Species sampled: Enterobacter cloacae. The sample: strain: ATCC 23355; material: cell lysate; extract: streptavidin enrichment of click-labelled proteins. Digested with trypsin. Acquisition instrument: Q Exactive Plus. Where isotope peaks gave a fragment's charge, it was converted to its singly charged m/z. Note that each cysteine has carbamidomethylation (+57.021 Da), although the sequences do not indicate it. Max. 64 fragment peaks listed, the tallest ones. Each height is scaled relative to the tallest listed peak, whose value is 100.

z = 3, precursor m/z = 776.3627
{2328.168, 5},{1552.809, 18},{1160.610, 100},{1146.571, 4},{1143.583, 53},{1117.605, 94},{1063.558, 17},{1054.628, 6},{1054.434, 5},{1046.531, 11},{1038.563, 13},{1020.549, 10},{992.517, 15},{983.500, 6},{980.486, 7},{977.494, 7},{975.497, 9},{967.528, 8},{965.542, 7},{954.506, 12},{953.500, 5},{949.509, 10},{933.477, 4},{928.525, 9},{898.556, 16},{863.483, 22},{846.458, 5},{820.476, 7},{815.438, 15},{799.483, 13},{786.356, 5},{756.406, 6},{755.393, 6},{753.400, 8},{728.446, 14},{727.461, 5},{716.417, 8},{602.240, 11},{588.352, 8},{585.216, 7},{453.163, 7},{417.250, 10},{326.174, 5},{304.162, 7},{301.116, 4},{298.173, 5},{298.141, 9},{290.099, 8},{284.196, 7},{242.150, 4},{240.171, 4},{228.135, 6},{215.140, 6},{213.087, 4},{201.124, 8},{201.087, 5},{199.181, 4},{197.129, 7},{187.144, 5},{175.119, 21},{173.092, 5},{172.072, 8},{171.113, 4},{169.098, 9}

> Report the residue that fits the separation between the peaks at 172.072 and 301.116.
Delta = 129.044; match: glutamate (E) (residue mass 129.043).

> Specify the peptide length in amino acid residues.
Number of residues: 20.

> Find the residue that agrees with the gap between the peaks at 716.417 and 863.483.
A gap of 147.066 fits phenylalanine (F), residue mass 147.068.

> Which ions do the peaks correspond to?
y1 +R	175.119
y2 +E	304.162
y3 +L	417.250
y4 +K[+43.0058]	588.352
y5 +Q	716.417
y6 +F	863.483
y7 +E	992.517
y8 +A	1063.558
y9 +P	1160.610
b2 +GN	172.072
b3 +E	301.116
b6 +SDV	602.240
y6-NH3	846.458
y7-NH3	975.497
y8-NH3	1046.531
y9-NH3	1143.583
b6-NH3	585.216
PA internal	169.098
AE-CO internal	173.092
AE internal	201.087
SSD internal	290.099
PAE internal	298.141
DIP internal	326.174
YSSD internal	453.163

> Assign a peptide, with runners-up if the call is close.
GNESDVYSSDIPAEFQK[+43.0058]LER
How sure: 0.90
Also possible: none close

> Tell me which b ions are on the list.
b2, b3 and b6.

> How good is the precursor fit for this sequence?
The error is -2.2 ppm relative to the theoretical m/z of 776.3644.

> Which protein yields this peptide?
Valine--tRNA ligase (valS, A0AA42UA82), residues 318 to 337; the same sequence is also encoded elsewhere (other genes: 1).

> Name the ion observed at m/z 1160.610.
What appears at m/z 1160.610 is y9, namely the last 9 residues (PAEFQKLER), charge 1+.